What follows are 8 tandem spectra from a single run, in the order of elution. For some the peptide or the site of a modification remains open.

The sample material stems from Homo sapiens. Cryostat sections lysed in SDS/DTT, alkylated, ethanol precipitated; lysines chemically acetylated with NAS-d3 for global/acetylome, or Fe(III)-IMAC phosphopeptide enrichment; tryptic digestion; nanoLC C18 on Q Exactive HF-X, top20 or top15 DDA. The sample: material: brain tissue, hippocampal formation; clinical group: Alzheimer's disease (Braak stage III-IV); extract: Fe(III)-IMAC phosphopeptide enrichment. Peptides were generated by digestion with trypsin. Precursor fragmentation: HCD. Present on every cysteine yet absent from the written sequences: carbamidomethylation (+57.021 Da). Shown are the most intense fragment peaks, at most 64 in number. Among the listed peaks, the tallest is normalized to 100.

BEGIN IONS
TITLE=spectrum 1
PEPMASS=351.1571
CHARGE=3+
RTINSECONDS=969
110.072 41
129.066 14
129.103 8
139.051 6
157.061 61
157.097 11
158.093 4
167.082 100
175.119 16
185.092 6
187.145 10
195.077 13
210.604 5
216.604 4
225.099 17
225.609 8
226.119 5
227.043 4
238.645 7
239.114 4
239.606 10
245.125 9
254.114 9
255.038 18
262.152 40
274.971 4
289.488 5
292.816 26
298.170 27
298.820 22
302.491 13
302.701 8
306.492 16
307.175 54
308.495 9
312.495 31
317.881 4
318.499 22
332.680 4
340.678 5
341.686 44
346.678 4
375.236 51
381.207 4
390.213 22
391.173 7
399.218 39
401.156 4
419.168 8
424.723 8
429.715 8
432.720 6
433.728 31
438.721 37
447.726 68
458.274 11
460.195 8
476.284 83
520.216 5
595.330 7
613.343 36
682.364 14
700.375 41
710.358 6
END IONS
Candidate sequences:
#1 SS[+79.9663]PSHTISR (prob. 95%)
Error: -0.1 ppm; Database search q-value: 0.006
Explained peaks: 110.072 -> imm. H | 157.061 -> b2-H3PO4 | 157.097 -> internal PS-CO | 158.093 -> y1-NH3 | 167.082 -> internal PS-H2O | 175.119 -> y1 | 185.092 -> internal PS | 225.099 -> internal SH | 227.043 -> a2 | 238.645 -> y4++ | 239.114 -> internal HT | 239.606 -> b5-H3PO4++ | 245.125 -> y2-NH3 | 254.114 -> b3-H3PO4 | 255.038 -> b2 | 262.152 -> y2 | 298.170 -> y5-H2O++ | 307.175 -> y5++ | 318.499 -> precursor-H3PO4+++ | 341.686 -> y6-H2O++ | 375.236 -> y3 | 390.213 -> y7-H2O++ | 399.218 -> y7++ | 433.728 -> y8-H3PO4++ | 458.274 -> y4-H2O | 476.284 -> y4 | 595.330 -> y5-H2O | 613.343 -> y5 | 682.364 -> y6-H2O | 700.375 -> y6

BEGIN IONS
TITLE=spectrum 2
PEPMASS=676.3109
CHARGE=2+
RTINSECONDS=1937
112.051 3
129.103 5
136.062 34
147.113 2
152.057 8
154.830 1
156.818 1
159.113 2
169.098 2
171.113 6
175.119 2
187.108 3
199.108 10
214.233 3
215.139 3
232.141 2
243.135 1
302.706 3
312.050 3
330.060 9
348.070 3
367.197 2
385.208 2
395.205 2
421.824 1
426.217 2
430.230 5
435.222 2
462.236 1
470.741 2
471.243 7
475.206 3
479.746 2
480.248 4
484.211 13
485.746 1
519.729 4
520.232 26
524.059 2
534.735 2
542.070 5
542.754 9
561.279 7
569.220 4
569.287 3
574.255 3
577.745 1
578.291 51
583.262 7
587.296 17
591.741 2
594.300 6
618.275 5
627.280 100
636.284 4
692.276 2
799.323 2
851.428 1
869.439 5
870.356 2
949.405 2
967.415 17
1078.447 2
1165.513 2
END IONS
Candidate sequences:
#1 VSPTPATTS[+79.9663]PGEK (prob. 70%)
#2 VSPTPAT[+79.9663]TSPGEK (prob. 15%)
#3 VSPTPATT[+79.9663]SPGEK (prob. 15%)
The doubt is over which residue is modified.
Explained peaks under the best match: 129.103 -> y1-H2O | 147.113 -> y1 | 159.113 -> a2 | 169.098 -> b2-H2O | 187.108 -> b2 | 367.197 -> b4-H2O | 385.208 -> b4 | 430.230 -> y4 | 435.222 -> y9-H3PO4++ | 475.206 -> y9-H2O++ | 484.211 -> y9++ | 485.746 -> y10-H3PO4++ | 534.735 -> y10++ | 574.255 -> y11-H2O++ | 583.262 -> y11++ | 799.323 -> y7 | 869.439 -> y9-H3PO4 | 870.356 -> y8 | 949.405 -> y9-H2O | 967.415 -> y9 | 1165.513 -> y11

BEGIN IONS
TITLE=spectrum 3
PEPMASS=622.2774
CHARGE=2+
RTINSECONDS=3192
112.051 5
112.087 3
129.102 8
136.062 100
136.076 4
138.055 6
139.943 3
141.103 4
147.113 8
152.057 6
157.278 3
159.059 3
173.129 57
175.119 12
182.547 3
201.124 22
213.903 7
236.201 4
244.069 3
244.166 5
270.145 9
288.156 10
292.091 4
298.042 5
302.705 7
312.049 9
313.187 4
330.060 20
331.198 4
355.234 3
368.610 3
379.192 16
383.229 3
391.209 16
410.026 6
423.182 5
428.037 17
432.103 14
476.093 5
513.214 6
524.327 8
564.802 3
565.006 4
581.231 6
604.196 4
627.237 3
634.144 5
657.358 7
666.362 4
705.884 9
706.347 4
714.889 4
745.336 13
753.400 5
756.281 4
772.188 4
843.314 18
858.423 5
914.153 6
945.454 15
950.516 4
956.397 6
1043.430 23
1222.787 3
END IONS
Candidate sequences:
#1 SLSLSEES[+79.9663]PSK (prob. 90%)
#2 SLSLSEESPS[+79.9663]K (prob. 5%)
The doubt is over which residue is modified.
Error: +1.7 ppm; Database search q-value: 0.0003
Explained peaks under the best match: 129.102 -> y1-H2O | 147.113 -> y1 | 173.129 -> a2 | 201.124 -> b2 | 270.145 -> b3-H2O | 288.156 -> b3 | 313.187 -> y3-H2O | 331.198 -> y3 | 383.229 -> b4-H2O | 513.214 -> y9-H2O++ | 627.237 -> y5 | 745.336 -> y7-H3PO4 | 756.281 -> y6 | 843.314 -> y7 | 858.423 -> y8-H3PO4 | 945.454 -> y9-H3PO4 | 956.397 -> y8 | 1043.430 -> y9

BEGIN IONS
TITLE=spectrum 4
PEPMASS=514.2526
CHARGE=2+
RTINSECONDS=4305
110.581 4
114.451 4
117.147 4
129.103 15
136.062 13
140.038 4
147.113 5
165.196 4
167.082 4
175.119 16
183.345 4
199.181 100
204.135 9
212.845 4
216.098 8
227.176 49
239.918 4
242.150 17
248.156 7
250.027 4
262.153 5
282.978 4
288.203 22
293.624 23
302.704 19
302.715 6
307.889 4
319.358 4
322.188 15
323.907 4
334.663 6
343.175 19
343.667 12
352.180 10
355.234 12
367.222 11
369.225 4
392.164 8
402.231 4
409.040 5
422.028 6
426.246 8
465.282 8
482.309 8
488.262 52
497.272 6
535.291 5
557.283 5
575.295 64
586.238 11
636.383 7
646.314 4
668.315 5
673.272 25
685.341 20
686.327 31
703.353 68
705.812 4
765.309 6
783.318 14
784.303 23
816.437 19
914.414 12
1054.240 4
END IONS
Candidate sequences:
#1 ILQSPS[+79.9663]FR (prob. 99%)
Error: +0.7 ppm; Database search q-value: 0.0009
Explained peaks: 175.119 -> y1 | 199.181 -> a2 | 216.098 -> internal QS | 227.176 -> b2 | 242.150 -> internal LQ | 293.624 -> y4++ | 322.188 -> y2 | 352.180 -> y6-H3PO4++ | 355.234 -> b3 | 392.164 -> y6-H2O++ | 488.262 -> y4-H3PO4 | 575.295 -> y5-H3PO4 | 586.238 -> y4 | 673.272 -> y5 | 703.353 -> y6-H3PO4 | 783.318 -> y6-H2O | 784.303 -> y6-NH3 | 816.437 -> y7-H3PO4 | 914.414 -> y7

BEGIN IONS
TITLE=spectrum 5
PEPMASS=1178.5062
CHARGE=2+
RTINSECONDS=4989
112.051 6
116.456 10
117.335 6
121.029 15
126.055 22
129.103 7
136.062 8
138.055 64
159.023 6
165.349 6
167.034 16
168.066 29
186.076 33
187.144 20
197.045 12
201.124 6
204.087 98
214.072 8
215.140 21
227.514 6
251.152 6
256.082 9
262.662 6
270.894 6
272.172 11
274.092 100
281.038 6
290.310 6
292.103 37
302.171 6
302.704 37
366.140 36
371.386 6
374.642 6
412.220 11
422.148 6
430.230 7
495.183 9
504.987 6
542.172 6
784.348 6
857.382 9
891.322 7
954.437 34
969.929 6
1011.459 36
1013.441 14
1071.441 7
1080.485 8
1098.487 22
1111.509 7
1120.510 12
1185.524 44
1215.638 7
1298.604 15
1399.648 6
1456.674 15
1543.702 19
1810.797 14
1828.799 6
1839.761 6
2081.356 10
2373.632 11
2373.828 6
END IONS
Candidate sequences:
#1 TLSQS[+79.9663]SESGTLSSGPPGHTMEVS (prob. 55%)
#2 TLSQSS[+79.9663]ESGTLSSGPPGHTMEVS (prob. 40%)
The doubt is over which residue is modified.
Explained peaks under the best match: 187.144 -> a2 | 215.140 -> b2 | 302.171 -> b3 | 412.220 -> b4-H2O | 430.230 -> b4 | 857.382 -> y8 | 954.437 -> y9 | 1011.459 -> y10 | 1071.441 -> y21++ | 1080.485 -> y11-H2O | 1098.487 -> y11 | 1185.524 -> y12 | 1298.604 -> y13 | 1399.648 -> y14 | 1456.674 -> y15 | 1543.702 -> y16 | 1828.799 -> y19-H3PO4

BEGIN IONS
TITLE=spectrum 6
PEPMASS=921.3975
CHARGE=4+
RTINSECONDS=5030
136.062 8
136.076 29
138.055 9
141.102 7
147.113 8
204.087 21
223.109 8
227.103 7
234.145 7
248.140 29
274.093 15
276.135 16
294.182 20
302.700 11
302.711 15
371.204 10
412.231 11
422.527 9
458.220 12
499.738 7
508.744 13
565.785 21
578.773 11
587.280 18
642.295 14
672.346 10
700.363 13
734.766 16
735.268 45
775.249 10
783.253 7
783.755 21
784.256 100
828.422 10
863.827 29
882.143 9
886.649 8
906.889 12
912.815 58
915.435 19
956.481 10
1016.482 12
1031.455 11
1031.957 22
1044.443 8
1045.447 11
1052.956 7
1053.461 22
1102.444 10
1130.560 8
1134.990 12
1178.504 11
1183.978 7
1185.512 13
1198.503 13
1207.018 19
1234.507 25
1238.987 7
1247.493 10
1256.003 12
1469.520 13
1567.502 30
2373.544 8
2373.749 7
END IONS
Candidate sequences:
#1 APSRPYQDTRGSYGS[+79.9663]DAEEEEYRQQLSEHSK isolated at M+2 (prob. 40%)
#2 APSRPYQDTRGS[+79.9663]YGSDAEEEEYRQQLSEHSK isolated at M+2 (prob. 35%)
#3 APSRPYQDTRGS[+79.9663]YGSDAEEEEYRQ[+0.9840]QLSEHSK isolated at M+1 (prob. 5%)
Explained peaks under the best match: 136.076 -> imm. Y | 141.102 -> a2 | 147.113 -> y1 | 234.145 -> y2 | 371.204 -> y3 | 412.231 -> b4 | 458.220 -> b8++ | 499.738 -> b9-H2O++ | 508.744 -> b9++ | 587.280 -> y5 | 672.346 -> b6 | 700.363 -> y6 | 828.422 -> y7 | 915.435 -> b8 | 956.481 -> y8 | 1016.482 -> b9

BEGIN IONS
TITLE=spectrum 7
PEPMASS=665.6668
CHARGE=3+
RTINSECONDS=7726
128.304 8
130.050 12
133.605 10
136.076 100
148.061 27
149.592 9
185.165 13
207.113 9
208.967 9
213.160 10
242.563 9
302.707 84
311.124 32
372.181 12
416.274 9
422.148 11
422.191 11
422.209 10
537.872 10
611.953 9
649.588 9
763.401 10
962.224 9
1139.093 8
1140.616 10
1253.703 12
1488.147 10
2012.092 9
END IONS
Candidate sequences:
#1 VLSPLRS[+79.9663]PPLIGSESAYE (prob. 55%)
#2 VLS[+79.9663]PLRSPPLIGSESAYE (prob. 35%)
The doubt is over which residue is modified.
Explained peaks under the best match: 130.050 -> y1-H2O | 136.076 -> imm. Y | 148.061 -> y1 | 185.165 -> a2 | 213.160 -> b2 | 311.124 -> y2 | 1140.616 -> b10 | 1253.703 -> b11

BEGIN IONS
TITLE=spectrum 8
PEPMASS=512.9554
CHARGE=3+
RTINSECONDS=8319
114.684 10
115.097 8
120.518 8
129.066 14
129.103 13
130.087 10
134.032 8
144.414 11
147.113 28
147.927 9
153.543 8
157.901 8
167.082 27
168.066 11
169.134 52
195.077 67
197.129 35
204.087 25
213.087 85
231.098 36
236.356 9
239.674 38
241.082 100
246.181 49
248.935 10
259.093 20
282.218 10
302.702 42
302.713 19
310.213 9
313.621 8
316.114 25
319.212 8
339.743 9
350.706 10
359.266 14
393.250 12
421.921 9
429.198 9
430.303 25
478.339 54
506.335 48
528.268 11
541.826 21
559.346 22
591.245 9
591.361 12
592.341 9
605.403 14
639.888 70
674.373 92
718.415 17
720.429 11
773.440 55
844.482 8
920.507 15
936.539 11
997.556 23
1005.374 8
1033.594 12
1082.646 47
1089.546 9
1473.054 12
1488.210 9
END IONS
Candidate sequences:
#1 EEPVLT[-18.0106]LVDEAIVK (prob. 85%)
Error: -0.2 ppm; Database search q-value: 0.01
Explained peaks: 129.103 -> y1-H2O | 130.087 -> y1-NH3 | 147.113 -> y1 | 169.134 -> internal PV-CO | 197.129 -> internal PV | 231.098 -> a2 | 241.082 -> b2-H2O | 246.181 -> y2 | 259.093 -> b2 | 310.213 -> internal PVL | 316.114 -> internal DEA | 359.266 -> y3 | 393.250 -> internal PVLT[-18.0106] | 429.198 -> internal DEAI | 430.303 -> y4 | 506.335 -> internal PVLT[-18.0106]L | 541.826 -> y10++ | 559.346 -> y5 | 591.361 -> y11++ | 605.403 -> internal PVLT[-18.0106]LV | 639.888 -> y12++ | 674.373 -> y6 | 773.440 -> y7 | 1082.646 -> y10 | 1089.546 -> b10-H2O